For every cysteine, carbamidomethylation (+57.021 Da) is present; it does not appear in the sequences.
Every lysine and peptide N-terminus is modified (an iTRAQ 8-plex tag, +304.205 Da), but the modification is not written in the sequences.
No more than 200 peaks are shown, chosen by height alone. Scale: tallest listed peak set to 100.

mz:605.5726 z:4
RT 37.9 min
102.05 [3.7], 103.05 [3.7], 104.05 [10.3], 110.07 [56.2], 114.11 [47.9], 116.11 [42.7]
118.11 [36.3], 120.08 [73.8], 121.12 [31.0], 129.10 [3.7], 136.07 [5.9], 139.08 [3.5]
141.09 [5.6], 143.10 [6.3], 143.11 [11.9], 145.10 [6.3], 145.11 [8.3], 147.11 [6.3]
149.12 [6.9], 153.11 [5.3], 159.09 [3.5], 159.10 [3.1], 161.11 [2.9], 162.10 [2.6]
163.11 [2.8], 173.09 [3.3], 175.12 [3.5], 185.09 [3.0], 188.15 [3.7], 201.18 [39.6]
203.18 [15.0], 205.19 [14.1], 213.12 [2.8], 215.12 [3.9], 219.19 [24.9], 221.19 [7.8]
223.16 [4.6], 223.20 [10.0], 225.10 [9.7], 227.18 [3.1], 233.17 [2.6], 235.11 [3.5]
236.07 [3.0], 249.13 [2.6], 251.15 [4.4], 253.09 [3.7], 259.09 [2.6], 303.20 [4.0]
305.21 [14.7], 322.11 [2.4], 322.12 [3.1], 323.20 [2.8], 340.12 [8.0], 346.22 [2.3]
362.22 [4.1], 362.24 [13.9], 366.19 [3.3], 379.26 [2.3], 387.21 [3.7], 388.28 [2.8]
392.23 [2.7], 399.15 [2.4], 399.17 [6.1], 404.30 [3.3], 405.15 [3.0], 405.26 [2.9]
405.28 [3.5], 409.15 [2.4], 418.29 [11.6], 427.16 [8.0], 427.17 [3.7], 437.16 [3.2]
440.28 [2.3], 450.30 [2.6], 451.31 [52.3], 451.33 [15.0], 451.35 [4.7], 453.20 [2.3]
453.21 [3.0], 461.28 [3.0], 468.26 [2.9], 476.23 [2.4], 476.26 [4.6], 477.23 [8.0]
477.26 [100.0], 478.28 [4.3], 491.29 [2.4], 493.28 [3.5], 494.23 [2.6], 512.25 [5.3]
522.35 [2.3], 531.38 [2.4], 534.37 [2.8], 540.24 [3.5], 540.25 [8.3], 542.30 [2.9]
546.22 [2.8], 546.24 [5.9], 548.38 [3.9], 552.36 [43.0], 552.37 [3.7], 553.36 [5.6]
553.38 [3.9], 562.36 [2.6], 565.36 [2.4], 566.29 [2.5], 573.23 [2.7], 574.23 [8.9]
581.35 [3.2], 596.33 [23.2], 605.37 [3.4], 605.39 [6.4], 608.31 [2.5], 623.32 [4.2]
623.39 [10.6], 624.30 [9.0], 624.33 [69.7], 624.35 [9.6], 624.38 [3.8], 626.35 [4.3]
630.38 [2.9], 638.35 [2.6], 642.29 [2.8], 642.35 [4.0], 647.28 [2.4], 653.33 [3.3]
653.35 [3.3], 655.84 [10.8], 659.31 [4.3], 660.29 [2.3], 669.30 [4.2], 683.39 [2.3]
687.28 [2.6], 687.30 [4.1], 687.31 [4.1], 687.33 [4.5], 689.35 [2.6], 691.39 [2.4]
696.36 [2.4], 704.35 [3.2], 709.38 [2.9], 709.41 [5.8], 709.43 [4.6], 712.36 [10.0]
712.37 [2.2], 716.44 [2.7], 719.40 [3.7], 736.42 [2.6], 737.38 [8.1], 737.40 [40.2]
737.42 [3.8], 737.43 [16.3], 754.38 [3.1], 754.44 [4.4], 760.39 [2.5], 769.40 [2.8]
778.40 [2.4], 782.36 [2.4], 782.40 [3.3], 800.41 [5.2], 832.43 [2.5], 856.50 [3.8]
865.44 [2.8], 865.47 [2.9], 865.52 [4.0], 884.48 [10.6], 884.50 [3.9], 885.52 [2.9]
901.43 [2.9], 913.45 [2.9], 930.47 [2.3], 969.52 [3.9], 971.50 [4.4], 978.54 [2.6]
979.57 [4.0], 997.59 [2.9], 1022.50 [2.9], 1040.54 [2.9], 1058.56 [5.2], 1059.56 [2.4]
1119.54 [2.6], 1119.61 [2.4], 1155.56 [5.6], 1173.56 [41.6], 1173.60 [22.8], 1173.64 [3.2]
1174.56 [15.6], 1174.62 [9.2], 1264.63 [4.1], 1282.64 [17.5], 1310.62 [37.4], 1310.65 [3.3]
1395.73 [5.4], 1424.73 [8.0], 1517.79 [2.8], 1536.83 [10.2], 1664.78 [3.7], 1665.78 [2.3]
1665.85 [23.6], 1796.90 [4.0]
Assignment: GDFLFSSDHLIEMATK
Confidence in the match: near certain, 99%
Bond coverage: 15 of 15; Species: Felis catus; Measured neutral mass: 2418.261 Da; Residues the ladder does not order: none
Identified fragments:
- 451.31: y1
- 552.37: y2
- 623.39: y3
- 754.44: y4
- 362.24: b1
- 477.26: b2
- 624.33: b3
- 737.42: b4
- 884.48: b5
- 971.50: b6
- 1058.56: b7
- 1173.56: b8
- 1310.62: b9
- 712.36: b10²⁺
- 1536.83: b11
- 1665.85: b12
- 1796.90: b13
- 605.39: y3-H2O
- 303.20: y3-H2O²⁺
- 736.42: y4-H2O
- 865.47: y5-H2O
- 978.54: y6-H2O
- 1517.79: y11-H2O
- 719.40: b4-H2O
- 1040.54: b7-H2O
- 1155.56: b8-H2O
- 596.33: a3
- 1282.64: a9
- 225.10: internal DH-CO
- 227.18: internal LI
- 251.15: internal HL
- 253.09: internal DH
- 340.12: internal SDH
- 427.16: internal SSDH
- 453.21: internal SDHL
- 493.28: internal HLIE
- 104.05: imm M
- 110.07: imm H
- 305.21: whole tag
- 114.11: reporter
- 116.11: reporter
- 118.11: reporter
- 121.12: reporter
- 1059.56: b7 13C
- 1174.56: b8 13C

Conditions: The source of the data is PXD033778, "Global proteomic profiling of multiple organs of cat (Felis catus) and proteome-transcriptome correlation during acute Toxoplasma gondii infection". Source organism: Felis catus. Sample conditions: time: 7 days post-infection. The protease used was trypsin. Source instrument: TripleTOF 5600.